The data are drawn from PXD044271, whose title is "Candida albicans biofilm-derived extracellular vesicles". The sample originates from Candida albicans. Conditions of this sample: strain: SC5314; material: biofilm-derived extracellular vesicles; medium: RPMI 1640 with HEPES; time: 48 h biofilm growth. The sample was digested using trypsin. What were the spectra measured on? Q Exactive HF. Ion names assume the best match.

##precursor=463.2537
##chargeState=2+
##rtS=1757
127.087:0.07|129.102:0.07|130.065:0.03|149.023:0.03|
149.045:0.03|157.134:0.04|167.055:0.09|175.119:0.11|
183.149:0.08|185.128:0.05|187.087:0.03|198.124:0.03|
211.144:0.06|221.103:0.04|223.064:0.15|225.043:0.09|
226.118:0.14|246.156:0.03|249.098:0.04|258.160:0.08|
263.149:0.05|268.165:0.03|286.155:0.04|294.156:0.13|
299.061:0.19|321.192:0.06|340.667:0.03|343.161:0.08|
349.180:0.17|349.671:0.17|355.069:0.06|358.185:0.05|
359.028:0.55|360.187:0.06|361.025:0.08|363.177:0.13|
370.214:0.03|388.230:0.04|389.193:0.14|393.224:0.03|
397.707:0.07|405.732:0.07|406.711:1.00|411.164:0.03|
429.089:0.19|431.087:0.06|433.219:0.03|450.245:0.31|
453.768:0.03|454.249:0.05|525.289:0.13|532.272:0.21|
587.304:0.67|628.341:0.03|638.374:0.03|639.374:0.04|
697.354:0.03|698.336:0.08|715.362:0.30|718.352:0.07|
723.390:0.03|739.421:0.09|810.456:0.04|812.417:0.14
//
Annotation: 175.119 = y1 +R | 246.156 = y2 +A | 393.224 = y3 +F | 450.245 = y4 +G | 587.304 = y5 +H | 294.156 = y5++ | 715.362 = y6 +Q | 358.185 = y6++ | 812.417 = y7 +P | 406.711 = y7++ | 211.144 = b2 +LP | 433.219 = y4-NH3 | 698.336 = y6-NH3 | 349.671 = y6-NH3++ | 321.192 = b3-H2O | 183.149 = a2 | 454.249 = parent-H2O++ | 198.124 = int. PQ-CO | 226.118 = int. PQ | 363.177 = int. PQH
Rank 1: LPQHGFAR
ID confidence: 0.99
Formula: C42H64N14O10
Monoisotopic mass: 924.4930 Da
Protein match: Glucose-6-phosphate 1-epimerase (CAALFM_C501230CA, Q5A1Q0)
Residues: 80-87
Organism: Candida albicans
Residues whose order the peaks leave open: none